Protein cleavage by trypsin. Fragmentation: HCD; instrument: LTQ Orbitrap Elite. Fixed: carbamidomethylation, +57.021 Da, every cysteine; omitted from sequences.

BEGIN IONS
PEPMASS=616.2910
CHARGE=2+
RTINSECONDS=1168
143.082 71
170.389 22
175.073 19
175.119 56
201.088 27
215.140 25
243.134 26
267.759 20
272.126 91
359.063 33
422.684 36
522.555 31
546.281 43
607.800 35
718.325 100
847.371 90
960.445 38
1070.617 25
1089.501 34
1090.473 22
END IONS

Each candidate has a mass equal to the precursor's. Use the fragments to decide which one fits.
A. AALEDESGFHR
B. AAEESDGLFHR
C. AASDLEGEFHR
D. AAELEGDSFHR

D.

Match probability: 99%
Matched peaks:
* 143.082 = b2
* 175.119 = y1
* 201.088 = int AE
* 215.140 = int EL-28
* 243.134 = int EL
* 272.126 = b3
* 546.281 = y4
* 718.325 = y6
* 847.371 = y7
* 1089.501 = y9